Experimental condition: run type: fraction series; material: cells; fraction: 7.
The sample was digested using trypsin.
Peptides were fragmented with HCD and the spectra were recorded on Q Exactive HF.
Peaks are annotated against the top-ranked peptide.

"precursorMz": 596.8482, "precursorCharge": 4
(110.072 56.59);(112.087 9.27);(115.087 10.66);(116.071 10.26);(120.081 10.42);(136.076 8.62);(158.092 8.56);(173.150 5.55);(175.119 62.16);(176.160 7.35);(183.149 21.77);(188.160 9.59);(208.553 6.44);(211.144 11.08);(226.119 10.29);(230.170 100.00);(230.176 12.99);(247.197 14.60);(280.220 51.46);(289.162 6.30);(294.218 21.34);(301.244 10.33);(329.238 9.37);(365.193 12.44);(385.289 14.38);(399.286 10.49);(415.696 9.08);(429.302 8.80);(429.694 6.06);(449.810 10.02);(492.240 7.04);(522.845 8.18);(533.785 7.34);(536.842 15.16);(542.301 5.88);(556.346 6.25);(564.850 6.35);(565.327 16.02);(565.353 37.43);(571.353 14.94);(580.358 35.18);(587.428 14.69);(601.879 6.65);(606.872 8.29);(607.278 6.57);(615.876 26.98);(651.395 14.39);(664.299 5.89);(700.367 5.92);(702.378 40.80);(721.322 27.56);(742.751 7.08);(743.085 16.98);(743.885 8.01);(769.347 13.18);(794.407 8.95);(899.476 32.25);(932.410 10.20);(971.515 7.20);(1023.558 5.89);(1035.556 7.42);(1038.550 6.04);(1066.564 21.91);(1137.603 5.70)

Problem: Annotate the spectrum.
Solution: y1 +R (175.119), y4 +STQ(deam) (492.240), y6 +PI (702.378), y9^2 +PQR (542.301), y13^2 (700.367), y14^2 +S (743.885), y15^2 +T (794.407), y17^2 +PL (899.476), b1 +(tmt)-K(tmt) (587.428), b1^2 (294.218), b3^2 +PL (399.286), b4^2 +T (449.810), b6^2 +SS (536.842), b7^2 +S (580.358), b8^2 +A (615.876), b9^2 +A (651.395), y1-NH3 (158.092), y9-NH3 (1066.564), y9-NH3^2 (533.785), y10-NH3 (1137.603), b7-H2O^2 (571.353), b8-H2O^2 (606.872), imm R-NH3 (112.087), whole tag (230.170)

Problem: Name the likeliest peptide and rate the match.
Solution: (tmt)-K(tmt)PLTSSSAAPQRPISTQ(deam)R 98%

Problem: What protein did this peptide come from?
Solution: Microtubule-associated protein RP/EB family member 1 (MAPRE1, Q15691), residues 151 to 168.

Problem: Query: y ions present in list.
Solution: y1, y4, y6, y9, y13, y14, y15 and y17.

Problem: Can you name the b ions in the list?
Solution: b1, b3, b4, b6, b7, b8 and b9.

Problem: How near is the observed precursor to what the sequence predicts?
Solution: +2.0 ppm, based on a calculated m/z of 596.8470.